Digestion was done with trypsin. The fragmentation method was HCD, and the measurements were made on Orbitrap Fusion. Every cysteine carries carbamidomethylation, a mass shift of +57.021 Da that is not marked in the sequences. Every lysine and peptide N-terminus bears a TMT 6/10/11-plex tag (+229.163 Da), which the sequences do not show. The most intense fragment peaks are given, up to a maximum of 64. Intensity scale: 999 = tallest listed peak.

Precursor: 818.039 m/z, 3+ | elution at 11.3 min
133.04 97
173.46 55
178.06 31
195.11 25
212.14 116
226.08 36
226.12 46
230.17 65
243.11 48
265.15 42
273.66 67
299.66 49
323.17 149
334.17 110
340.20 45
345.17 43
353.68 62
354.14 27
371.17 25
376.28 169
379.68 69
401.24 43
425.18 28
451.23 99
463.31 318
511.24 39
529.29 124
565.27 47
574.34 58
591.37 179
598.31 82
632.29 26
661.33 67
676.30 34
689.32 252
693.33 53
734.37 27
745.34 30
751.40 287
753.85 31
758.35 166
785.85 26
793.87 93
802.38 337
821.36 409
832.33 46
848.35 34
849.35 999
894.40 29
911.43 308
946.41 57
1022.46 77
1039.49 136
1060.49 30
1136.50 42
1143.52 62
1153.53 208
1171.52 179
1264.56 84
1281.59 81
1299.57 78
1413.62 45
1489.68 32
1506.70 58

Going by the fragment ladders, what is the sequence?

For precursor m/z 818.039 and charge 3+: neutral mass 2451.095 Da.

y series (read from the C-terminus; start 19.018, water plus a proton):
y1 376.28: +357.26 = K(+229.16)
y2 463.31: +87.03 = S
y3 591.37: +128.06 = Q
y4 751.40: +160.03 = C(+57.02)
y5 911.43: +160.03 = C(+57.02)
y6 1039.49: +128.06 = Q
y7 1153.53: +114.04 = N
y8 1281.59: +128.06 = Q
y10 1506.70: +225.11 = tentatively P + Q, order unknown
How far from the last y ion to MH+? 945.40 = a stretch that the mass alone does not identify

Series: b; read from: N-terminus; start: a proton (1.007):
b2 401.24: +400.23 = tentatively G + N, after taking off the terminal +229.16, order unknown
b3 529.29: +128.05 = Q
b4 689.32: +160.03 = C(+57.02)
b5 849.35: +160.03 = C(+57.02)
b6 946.41: +97.06 = P
b8 1171.52: +225.11 = tentatively P + Q, order unknown
b9 1299.57: +128.05 = Q
b10 1413.62: +114.05 = N

Together the steps give [gap 400.23]QCCP[gap 225.11]QNQCCQSK, with each open stretch written as its mass.

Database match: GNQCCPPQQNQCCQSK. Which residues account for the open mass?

The gap of 400.23 is [TMT6plex]-GN, calculated 400.227.
The gap of 225.11 is PQ, calculated 225.111.
Its calculated mass is 2451.092 Da, and the precursor gives 2451.095.

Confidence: near certain
Interpreted peaks:
| m/z | ion |
|---|---|
| 133.04 | immonium C(cam) |
| 195.11 | int PP |
| 226.12 | int PQ |
| 230.17 | whole tag |
| 243.11 | int NQ |
| 323.17 | int PPQ |
| 371.17 | int QQN |
| 376.28 | y1 |
| 401.24 | b2 |
| 451.23 | int PPQQ |
| 463.31 | y2 |
| 511.24 | y6-H2O²⁺ |
| 529.29 | b3 |
| 565.27 | int PPQQN |
| 574.34 | y3-NH3 |
| 591.37 | y3 |
| 632.29 | y8-H2O²⁺ |
| 661.33 | a4 |
| 689.32 | b4 |
| 693.33 | int PPQQNQ |
| 734.37 | y4-NH3 |
| 745.34 | y10-NH3²⁺ |
| 751.40 | y4 |
| 753.85 | y10²⁺ |
| 793.87 | y11-NH3²⁺ |
| 802.38 | y11²⁺ |
| 821.36 | a5 |
| 832.33 | b5-NH3 |
| 849.35 | b5 |
| 894.40 | y5-NH3 |
| 911.43 | y5 |
| 946.41 | b6 |
| 1022.46 | y6-NH3 |
| 1039.49 | y6 |
| 1136.50 | y7-NH3 |
| 1143.52 | a8 |
| 1153.53 | y7 |
| 1171.52 | b8 |
| 1264.56 | y8-NH3 |
| 1281.59 | y8 |
| 1299.57 | b9 |
| 1413.62 | b10 |
| 1489.68 | y10-NH3 |
| 1506.70 | y10 |